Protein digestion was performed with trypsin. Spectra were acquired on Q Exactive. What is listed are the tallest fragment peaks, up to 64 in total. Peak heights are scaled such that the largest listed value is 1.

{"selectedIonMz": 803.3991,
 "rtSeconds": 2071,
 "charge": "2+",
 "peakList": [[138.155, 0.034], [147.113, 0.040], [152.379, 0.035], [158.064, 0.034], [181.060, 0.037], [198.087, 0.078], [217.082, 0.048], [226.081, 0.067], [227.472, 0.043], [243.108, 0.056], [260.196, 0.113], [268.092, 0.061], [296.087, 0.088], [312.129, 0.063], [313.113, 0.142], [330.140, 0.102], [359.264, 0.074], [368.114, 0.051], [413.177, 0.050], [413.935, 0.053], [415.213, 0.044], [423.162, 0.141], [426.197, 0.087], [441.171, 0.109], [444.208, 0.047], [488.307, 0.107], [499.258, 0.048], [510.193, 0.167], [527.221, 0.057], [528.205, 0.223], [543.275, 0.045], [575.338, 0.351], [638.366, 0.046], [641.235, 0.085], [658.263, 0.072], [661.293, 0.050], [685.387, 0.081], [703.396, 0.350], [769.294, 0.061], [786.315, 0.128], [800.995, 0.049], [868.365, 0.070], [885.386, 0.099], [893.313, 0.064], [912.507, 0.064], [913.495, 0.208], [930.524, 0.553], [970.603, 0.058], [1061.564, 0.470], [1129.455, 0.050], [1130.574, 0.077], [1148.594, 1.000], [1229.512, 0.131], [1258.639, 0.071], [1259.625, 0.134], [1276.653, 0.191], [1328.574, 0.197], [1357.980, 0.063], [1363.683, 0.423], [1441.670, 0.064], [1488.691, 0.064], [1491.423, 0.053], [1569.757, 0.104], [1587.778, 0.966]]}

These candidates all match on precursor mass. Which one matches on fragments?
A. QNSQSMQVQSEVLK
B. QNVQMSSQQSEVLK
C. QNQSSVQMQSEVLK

A fits best.

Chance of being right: 0.99
Marked peaks:
- 147.11: y1
- 217.08: SE internal
- 226.08: b2-NH3
- 243.11: b2
- 260.20: y2
- 312.13: b3-H2O
- 313.11: b3-NH3
- 330.14: b3
- 359.26: y3
- 441.17: b4-NH3
- 444.21: VQSE internal
- 488.31: y4
- 527.22: b5-H2O
- 528.21: b5-NH3
- 575.34: y5
- 658.26: b6-H2O
- 685.39: y6-H2O
- 703.40: y6
- 786.32: b7-H2O
- 885.39: b8-H2O
- 912.51: y8-H2O
- 913.50: y8-NH3
- 930.52: y8
- 1061.56: y9
- 1130.57: y10-H2O
- 1148.59: y10
- 1229.51: b11-H2O
- 1258.64: y11-H2O
- 1259.63: y11-NH3
- 1276.65: y11
- 1328.57: b12-H2O
- 1363.68: y12
- 1441.67: b13-H2O